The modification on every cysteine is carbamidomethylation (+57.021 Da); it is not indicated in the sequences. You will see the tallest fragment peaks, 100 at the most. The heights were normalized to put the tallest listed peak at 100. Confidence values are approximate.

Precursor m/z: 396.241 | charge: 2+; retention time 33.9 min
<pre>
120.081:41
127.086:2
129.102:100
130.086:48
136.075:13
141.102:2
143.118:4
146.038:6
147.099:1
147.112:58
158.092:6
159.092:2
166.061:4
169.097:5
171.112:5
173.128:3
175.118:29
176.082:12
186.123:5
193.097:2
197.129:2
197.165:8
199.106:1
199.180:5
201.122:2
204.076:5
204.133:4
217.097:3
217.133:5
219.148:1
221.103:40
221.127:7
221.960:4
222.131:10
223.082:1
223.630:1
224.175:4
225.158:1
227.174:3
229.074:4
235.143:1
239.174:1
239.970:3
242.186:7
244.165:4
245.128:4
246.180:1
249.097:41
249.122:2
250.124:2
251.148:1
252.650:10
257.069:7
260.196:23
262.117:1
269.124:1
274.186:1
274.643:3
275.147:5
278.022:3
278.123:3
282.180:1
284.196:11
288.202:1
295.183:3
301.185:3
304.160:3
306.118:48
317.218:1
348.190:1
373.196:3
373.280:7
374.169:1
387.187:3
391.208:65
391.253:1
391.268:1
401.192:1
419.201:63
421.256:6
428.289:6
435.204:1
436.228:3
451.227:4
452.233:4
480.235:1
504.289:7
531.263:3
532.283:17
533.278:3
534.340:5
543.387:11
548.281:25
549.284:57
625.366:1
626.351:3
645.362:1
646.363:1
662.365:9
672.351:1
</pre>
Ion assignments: 129.102 y1-H2O, 391.208 a4, 419.201 b4, 147.112 y1, 306.118 b3, 130.086 y1-NH3, 249.097 b2, 221.103 a2, 260.196 y2, 532.283 b5, 284.196 internal-GII, 543.387 y5, 242.186 y2-H2O, 504.289 a5, 373.280 y3, 421.256 internal-HGII, 278.123 a3, 401.192 b4-H2O, 645.362 b6
Rank 1: [-17.0265]-QHGIILK
Certainty: 98%
PTMs: cyclisation to pyroglutamate on the N-terminus
Calculated mass: 790.4701 Da
Matched intensity: 57%
Backbone bonds with an ion: 5 of 6
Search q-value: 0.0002
Observed mass: 790.467 Da
Residues whose order the peaks leave open: Q1-H2

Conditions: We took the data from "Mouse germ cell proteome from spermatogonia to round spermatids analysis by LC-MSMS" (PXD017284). The sample was obtained from Mus musculus. Recorded for this sample: material: male germ cells; fraction: fraction 4. The sample was digested using trypsin. The measurements used Q Exactive HF as the mass spectrometer and HCD for fragmentation.